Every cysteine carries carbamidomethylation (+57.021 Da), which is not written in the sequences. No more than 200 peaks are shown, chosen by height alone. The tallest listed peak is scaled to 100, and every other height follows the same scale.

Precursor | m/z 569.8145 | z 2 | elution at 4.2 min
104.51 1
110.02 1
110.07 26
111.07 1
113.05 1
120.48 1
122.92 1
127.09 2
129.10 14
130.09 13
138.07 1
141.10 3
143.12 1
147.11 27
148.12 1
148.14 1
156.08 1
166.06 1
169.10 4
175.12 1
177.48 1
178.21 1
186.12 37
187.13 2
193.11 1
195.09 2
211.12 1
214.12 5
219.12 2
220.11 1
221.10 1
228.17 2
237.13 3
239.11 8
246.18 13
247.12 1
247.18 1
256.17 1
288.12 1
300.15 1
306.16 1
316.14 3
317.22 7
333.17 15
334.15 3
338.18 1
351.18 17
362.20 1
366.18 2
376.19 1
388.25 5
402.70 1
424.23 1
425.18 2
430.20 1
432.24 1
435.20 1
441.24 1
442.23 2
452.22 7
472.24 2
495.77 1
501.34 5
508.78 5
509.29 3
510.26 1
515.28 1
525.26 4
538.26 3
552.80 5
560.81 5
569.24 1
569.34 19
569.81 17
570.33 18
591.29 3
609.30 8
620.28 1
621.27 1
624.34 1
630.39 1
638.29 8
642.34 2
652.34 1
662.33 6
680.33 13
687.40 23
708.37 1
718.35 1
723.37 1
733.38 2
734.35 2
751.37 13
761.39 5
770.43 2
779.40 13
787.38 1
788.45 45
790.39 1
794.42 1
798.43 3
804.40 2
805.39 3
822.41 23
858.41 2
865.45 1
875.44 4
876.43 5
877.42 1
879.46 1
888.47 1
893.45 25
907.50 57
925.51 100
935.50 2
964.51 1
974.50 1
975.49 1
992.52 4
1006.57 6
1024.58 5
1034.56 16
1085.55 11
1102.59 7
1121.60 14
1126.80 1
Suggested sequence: NVHTGELAAVK
ID confidence: very strong, 99%
Not ruled out: none
Modified residues: none
Calculated monoisotopic mass: 1137.6142 Da
Precursor mass error: +0.2 ppm
Intensity explained: 73%
Observed mass: 1137.614 Da
Stretches of unproven order: none
Fragment annotation: 110.07 [Imm-H]; 111.07 [Imm-H isotope]; 129.10 [y1-H2O]; 130.09 [y1-NH3]; 147.11 [y1]; 148.12 [y1 isotope]; 186.12 [a2]; 187.13 [a2 isotope]; 211.12 [internal HT-CO]; 214.12 [b2]; 221.10 [internal HT-H2O]; 228.17 [y2-H2O]; 237.13 [internal VH]; 239.11 [internal HT]; 246.18 [y2]; 247.18 [y2 isotope]; 256.17 [internal LAA]; 288.12 [internal TGE]; 300.15 [internal GEL]; 317.22 [y3]; 333.17 [b3-H2O]; 334.15 [b3-NH3]; 338.18 [internal VHT]; 351.18 [b3]; 376.19 [b7++]; 388.25 [y4]; 402.70 [b8-H2O++]; 425.18 [internal HTGE]; 435.20 [b4-NH3]; 452.22 [b4]; 501.34 [y5]; 560.81 [precursor-H2O++]; 569.81 [precursor++]; 620.28 [b6-H2O]; 621.27 [b6-NH3]; 630.39 [y6]; 638.29 [b6]; 687.40 [y7]; 751.37 [b7]; 770.43 [y8-H2O]; 788.45 [y8]; 794.42 [a8]; 804.40 [b8-H2O]; 805.39 [b8-NH3]; 822.41 [b8]; 865.45 [a9]; 875.44 [b9-H2O]; 876.43 [b9-NH3]; 893.45 [b9]; 907.50 [y9-H2O]; 925.51 [y9]; 964.51 [a10]; 974.50 [b10-H2O]; 975.49 [b10-NH3]; 992.52 [b10]; 1006.57 [y10-H2O]; 1024.58 [y10]

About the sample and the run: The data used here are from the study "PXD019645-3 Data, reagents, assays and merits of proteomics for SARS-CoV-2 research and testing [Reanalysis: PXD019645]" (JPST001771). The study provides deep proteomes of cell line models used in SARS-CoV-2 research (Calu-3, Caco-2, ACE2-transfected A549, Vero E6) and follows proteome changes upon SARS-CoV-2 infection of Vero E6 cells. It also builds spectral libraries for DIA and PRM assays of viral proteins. Conditions of this sample: material: cells. The protease here was trypsin. MS used: Orbitrap Fusion Lumos.